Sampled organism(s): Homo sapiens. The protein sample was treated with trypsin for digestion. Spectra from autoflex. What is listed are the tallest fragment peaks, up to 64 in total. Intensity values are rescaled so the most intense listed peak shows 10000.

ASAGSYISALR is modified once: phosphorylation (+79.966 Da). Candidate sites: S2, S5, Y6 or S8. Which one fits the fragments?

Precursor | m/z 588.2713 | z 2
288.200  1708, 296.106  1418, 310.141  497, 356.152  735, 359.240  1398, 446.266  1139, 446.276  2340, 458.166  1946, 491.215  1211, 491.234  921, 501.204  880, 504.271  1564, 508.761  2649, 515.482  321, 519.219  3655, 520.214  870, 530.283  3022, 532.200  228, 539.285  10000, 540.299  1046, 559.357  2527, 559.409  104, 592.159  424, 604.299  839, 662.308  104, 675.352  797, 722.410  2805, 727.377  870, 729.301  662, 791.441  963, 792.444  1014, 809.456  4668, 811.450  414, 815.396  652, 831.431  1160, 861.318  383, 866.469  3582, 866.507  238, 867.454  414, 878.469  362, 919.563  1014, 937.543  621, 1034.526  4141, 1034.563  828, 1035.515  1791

The site of modification is S2; the peptide is AS(ph)AGSYISALR. Compatible with y7 at 809.456 and y8 at 866.469: S2. Not compatible: S5. The observation of y6 at 722.410, y7 at 809.456 and y8 at 866.469 is consistent with S2 and inconsistent with Y6. Placement on S2 fits y6 at 722.410, y7 at 809.456 and y8 at 866.469; placement on S8 does not.

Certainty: firm
Peak labels: 539.285 (prec-H3PO4^2), 809.456 (y7), 519.219 (b6-H3PO4), 866.469 (y8), 722.410 (y6), 559.357 (y5), 446.276 (y4), 288.200 (y2), 359.240 (y3), 791.441 (y7-H2O), 356.152 (b5-H3PO4)